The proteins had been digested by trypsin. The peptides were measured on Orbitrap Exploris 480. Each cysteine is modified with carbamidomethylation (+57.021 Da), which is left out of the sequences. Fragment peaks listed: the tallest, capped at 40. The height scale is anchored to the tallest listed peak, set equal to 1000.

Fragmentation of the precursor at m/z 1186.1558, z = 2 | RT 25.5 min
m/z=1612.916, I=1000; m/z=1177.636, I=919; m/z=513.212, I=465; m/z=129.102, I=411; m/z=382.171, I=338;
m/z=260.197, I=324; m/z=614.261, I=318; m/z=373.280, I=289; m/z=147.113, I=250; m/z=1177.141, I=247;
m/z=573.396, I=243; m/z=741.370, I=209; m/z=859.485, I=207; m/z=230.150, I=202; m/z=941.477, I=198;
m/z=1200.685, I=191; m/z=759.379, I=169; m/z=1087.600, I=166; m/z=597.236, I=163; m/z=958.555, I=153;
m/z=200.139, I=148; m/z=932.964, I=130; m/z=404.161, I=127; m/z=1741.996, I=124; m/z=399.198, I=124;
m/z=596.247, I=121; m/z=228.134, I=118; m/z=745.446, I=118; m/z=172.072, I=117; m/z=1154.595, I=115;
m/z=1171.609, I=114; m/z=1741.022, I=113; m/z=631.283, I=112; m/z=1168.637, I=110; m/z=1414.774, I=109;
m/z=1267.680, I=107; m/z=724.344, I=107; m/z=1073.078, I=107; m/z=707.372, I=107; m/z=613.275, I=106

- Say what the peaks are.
  y1 147.11 | y2 260.20 | y3 373.28 | y5 573.40 | y7 745.45 | y8 859.49 | y9 958.56 | y10 1087.60 | y11 1200.69 | y15 1612.92 | y16 1741.02 | b2 228.13 | b4 399.20 | b6 631.28 | b7 759.38 | b11 1171.61 | b13++ 707.37 | y1-H2O 129.10 | b4-NH3 382.17 | b5-NH3 513.21 | b6-H2O 613.28 | b6-NH3 614.26 | b7-H2O 741.37 | b11-NH3 1154.60 | b12-NH3 1267.68 | b18-H2O++ 941.48 | a2 200.14 | precursor-H2O++ 1177.14 | precursor-NH3++ 1177.64 | GN internal 172.07 | TK internal 230.15 | GNMT internal 404.16

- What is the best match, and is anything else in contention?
  QVGNMTKPTTIIEVNGDTVIIK
Probability correct: 0.90

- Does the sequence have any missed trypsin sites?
  Missed cleavages: none.

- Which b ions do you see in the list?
  b2, b4, b6, b7, b11 and b13.

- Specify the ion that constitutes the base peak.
  m/z: 1612.916 | Ion: y15 | Description: the last 15 residues (PTTIIEVNGDTVIIK), charge 1+